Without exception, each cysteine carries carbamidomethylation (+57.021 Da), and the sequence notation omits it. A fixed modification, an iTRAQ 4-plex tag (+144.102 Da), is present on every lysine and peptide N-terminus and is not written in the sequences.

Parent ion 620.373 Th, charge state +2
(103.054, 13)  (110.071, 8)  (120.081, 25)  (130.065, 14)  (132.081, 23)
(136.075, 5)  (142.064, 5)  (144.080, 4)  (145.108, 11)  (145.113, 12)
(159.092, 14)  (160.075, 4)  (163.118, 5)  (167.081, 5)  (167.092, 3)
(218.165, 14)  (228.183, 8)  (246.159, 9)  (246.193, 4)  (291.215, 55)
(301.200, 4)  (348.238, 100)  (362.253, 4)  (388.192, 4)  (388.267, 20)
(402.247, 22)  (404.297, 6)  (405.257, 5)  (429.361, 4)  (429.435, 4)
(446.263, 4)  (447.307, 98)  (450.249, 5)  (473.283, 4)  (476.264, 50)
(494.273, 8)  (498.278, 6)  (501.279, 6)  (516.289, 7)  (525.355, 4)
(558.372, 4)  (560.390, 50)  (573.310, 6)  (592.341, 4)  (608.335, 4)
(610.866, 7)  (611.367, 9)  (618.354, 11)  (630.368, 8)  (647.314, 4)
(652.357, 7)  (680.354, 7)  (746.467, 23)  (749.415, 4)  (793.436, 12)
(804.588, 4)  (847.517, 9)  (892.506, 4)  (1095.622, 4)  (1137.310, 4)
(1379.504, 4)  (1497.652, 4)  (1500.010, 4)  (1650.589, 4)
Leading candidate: TFTWLVGK
Confidence: 0.99
PTMs: only the fixed ones | Chemical formula: C55[13C]6H94N12[15N]2O13 | Bond coverage: 7 of 7 | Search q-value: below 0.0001 | Taxon: Homo sapiens
Peak identities: 291.215: y1 +K; 348.238: y2 +G; 447.307: y3 +V; 560.390: y4 +L; 746.467: y5 +W; 847.517: y6 +T; 246.159: b1 +T; 494.273: b3 +FT; 680.354: b4 +W; 793.436: b5 +L; 892.506: b6 +V; 476.264: b3-H2O; 218.165: a1; 652.357: a4; 611.367: parent-H2O(2+); 120.081: imm F; 159.092: imm W; 145.108: cleaved tag

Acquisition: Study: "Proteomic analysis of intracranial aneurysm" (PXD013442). The sample comes from Homo sapiens. Sample details: material: brain vessel tissue; groups in itraq mix: control and three intracranial aneurysm subgroups (pooled). Enzymatic digestion was performed using trypsin. Instrument = LTQ Orbitrap; fragmentation = HCD.